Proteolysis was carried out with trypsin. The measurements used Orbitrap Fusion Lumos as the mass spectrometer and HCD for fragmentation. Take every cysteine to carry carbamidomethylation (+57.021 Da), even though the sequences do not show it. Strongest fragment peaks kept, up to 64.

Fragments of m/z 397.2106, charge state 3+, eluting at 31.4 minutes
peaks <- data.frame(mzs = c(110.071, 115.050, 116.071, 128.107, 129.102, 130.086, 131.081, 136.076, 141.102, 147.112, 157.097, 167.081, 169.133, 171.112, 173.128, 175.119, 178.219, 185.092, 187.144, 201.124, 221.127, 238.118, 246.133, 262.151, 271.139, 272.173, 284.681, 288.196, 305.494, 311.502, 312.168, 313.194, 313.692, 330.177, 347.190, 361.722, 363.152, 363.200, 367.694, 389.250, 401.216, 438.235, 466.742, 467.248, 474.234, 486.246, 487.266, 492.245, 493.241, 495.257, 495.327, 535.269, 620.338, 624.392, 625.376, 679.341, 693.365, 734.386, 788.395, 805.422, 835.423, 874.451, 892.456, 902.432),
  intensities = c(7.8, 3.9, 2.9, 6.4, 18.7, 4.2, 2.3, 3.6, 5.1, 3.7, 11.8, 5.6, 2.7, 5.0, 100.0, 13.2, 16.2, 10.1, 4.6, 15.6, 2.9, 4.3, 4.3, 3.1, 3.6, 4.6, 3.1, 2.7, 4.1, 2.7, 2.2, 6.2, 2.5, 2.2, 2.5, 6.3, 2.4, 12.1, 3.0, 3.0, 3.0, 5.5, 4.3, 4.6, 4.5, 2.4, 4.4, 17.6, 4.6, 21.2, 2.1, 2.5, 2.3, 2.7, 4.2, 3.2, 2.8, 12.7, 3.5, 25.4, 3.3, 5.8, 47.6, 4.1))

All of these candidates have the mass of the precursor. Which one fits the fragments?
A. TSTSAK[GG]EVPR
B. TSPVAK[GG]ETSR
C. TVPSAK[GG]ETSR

The answer is TVPSAK[GG]ETSR, option C.

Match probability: 99%
Annotation: a2 at 173.128, y7 at 892.456, y6 at 805.422, y8^2+ at 495.257, y4 at 492.245, b2 at 201.124, y1 at 175.119, y5 at 734.386, y3 at 363.200, int(PS-CO) at 157.097, int(PS) at 185.092, y7-H2O at 874.451, int(PS-H2O) at 167.081, b5-H2O at 438.235, y4-H2O at 474.234, y6-NH3 at 788.395, y2 at 262.151, int(SAK[GG]) at 401.216, y5^2+ at 367.694, y8-H2O^2+ at 486.246